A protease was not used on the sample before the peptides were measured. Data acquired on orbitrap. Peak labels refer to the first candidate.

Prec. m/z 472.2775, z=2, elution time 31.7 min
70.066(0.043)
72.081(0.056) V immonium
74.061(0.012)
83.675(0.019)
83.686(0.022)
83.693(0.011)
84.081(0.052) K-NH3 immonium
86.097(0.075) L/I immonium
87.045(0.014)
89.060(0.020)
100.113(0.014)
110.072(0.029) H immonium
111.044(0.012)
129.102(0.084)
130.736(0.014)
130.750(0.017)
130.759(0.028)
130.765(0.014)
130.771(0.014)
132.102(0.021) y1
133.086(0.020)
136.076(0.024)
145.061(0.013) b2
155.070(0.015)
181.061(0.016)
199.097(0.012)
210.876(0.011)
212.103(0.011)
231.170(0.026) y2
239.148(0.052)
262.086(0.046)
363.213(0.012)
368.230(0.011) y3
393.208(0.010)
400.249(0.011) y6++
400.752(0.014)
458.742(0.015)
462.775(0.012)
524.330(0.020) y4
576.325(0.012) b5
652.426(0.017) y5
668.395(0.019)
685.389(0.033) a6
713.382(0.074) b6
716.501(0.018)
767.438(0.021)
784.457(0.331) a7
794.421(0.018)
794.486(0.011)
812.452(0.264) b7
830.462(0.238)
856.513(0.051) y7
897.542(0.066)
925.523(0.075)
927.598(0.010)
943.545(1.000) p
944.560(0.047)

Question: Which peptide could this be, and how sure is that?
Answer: SGFKRHVI
Match probability: 0.99

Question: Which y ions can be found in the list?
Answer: y1, y2, y3, y4, y5, y6 and y7.

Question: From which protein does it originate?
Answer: Zinc finger Y-chromosomal protein (ZFY, P08048), residues 756 to 763 (not unique: other genes encoding it, 2).

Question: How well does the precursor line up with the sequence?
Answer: The computed m/z is 472.2772; the error is therefore +0.5 ppm.